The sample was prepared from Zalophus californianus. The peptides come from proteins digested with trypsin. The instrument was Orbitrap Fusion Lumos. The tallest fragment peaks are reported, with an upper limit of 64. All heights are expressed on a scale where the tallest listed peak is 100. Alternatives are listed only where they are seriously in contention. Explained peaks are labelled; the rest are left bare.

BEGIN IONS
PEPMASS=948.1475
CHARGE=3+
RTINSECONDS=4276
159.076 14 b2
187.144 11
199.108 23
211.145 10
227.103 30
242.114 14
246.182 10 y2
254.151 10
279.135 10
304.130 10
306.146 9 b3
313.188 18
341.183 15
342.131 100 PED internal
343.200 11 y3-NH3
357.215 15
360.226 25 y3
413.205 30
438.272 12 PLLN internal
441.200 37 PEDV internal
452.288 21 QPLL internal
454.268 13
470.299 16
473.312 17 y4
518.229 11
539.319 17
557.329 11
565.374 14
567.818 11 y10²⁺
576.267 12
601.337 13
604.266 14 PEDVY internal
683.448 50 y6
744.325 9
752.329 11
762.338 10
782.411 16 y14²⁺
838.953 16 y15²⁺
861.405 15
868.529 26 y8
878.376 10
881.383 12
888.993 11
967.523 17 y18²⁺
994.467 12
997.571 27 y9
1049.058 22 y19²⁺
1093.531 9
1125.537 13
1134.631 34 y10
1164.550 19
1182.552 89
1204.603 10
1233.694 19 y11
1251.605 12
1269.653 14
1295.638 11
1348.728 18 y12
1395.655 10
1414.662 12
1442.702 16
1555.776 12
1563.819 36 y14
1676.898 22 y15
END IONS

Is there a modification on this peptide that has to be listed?
No, none.

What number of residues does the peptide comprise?
The peptide has 26 residues.

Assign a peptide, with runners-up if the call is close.
* TGFPEDVYSAVLSQDVHEGQPLLNVK | 99%